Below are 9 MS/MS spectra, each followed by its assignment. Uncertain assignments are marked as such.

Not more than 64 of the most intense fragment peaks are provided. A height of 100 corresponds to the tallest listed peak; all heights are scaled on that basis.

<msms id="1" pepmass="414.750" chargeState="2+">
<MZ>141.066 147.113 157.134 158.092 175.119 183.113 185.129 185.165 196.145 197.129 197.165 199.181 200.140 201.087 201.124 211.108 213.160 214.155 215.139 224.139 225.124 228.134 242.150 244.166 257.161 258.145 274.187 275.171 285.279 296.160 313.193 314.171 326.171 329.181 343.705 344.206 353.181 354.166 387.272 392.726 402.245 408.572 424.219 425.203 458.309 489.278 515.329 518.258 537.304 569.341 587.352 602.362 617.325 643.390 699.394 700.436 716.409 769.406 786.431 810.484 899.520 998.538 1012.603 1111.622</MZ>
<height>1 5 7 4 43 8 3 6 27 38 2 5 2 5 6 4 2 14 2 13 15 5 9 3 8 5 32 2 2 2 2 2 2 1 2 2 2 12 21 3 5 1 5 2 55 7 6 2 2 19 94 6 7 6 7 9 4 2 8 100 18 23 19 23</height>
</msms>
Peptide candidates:
1. QLEAIVR [confident, 98%]
Modifications: none | Calculated mass: 827.4865 Da | Organism: Mus musculus | Order not fixed by the main ion series: none
Identified fragments:
157.134,int AI-CO
158.092,y1-NH3
175.119,y1
185.129,int AI
185.165,int IV-CO
201.087,int EA
213.160,int IV
214.155,a2
224.139,b2-H2O
225.124,b2-NH3
242.150,b2
257.161,y2-NH3
274.187,y2
296.160,int LEA-H2O
314.171,int LEA
353.181,b3-H2O
354.166,b3-NH3
387.272,y3
424.219,b4-H2O
425.203,b4-NH3
458.309,y4
537.304,b5-H2O
569.341,y5-H2O
587.352,y5
700.436,y6

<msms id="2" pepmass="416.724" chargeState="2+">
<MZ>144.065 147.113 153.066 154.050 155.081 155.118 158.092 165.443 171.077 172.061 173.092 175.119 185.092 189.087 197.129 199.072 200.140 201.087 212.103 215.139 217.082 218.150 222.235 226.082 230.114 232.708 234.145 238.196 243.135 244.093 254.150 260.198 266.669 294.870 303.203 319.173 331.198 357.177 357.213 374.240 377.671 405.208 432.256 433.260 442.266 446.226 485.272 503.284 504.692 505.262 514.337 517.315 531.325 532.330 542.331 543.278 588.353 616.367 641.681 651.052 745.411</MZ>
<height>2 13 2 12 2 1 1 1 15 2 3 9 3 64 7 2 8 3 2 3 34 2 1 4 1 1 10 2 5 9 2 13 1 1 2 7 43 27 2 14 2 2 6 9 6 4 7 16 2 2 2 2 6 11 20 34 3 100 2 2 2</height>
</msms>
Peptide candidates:
1. SELENIK [probable, 95%]
Modifications: none | Calculated mass: 831.4338 Da | Organism: Mus musculus | Order not fixed by the main ion series: none
Identified fragments:
147.113,y1
189.087,a2
199.072,b2-H2O
215.139,int EL-CO
217.082,b2
226.082,int EN-H2O
243.135,int EL
244.093,int EN
260.198,y2
357.177,int LEN
357.213,y3-NH3
374.240,y3
485.272,y4-H2O
503.284,y4
616.367,y5
745.411,y6

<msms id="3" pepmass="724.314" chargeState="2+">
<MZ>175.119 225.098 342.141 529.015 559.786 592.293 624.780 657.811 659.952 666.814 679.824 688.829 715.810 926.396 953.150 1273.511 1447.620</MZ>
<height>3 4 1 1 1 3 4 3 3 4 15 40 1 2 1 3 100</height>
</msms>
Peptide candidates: not identified

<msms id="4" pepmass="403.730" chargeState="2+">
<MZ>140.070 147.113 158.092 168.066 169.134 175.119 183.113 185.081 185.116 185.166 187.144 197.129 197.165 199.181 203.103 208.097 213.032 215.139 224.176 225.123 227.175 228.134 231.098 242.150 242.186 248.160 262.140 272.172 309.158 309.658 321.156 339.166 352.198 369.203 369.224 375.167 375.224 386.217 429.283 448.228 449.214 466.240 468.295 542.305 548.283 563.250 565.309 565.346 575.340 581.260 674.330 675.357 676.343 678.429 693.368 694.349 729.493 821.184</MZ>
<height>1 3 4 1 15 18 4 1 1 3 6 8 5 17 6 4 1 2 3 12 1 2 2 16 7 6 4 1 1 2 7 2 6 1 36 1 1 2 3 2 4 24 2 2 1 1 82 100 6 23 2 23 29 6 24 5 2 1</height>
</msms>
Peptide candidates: unknown

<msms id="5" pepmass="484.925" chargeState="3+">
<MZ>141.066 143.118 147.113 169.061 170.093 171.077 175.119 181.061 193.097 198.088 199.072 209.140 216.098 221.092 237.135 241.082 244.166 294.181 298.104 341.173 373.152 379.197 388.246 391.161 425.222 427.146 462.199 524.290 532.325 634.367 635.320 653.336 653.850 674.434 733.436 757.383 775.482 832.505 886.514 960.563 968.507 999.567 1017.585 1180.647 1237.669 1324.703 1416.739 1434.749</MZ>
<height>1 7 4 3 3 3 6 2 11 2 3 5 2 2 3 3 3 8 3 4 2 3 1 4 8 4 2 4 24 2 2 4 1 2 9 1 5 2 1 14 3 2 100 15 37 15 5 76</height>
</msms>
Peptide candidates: unknown

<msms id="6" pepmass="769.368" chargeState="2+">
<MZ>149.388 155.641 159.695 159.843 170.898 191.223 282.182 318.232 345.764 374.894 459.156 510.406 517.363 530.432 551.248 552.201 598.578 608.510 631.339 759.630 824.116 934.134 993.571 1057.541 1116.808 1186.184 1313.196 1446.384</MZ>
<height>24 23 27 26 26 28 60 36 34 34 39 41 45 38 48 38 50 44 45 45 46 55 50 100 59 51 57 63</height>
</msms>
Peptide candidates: unidentified

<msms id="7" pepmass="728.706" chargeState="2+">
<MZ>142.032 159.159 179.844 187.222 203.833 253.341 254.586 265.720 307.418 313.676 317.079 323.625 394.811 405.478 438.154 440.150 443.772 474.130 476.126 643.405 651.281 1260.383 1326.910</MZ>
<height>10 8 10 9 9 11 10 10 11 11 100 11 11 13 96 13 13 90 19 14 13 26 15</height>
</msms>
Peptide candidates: no peptide assigned

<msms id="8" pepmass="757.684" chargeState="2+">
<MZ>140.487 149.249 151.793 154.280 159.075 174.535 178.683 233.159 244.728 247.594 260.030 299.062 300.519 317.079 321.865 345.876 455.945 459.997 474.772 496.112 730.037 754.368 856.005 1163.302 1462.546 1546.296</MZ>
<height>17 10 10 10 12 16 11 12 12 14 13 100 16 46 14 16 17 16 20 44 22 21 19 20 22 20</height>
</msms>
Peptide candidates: no reliable match

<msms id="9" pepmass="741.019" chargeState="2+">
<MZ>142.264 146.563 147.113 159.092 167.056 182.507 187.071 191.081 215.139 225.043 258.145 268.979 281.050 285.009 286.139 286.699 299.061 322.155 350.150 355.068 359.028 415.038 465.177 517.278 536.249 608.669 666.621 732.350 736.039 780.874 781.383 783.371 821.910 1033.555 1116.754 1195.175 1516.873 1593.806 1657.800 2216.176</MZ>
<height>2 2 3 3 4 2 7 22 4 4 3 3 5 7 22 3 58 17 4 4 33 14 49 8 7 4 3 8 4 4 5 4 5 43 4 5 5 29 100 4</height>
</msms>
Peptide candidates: no reliable match

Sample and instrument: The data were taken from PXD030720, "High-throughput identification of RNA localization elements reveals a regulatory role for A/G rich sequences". Taxon: Mus musculus. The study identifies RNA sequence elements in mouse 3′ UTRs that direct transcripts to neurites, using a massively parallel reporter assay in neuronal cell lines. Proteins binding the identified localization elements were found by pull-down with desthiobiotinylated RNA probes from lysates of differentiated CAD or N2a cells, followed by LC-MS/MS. Proteins were proteolysed with trypsin. The instrument was Q Exactive HF. Fragment m/z values are singly charged equivalents where a charge could be assigned, and as recorded otherwise.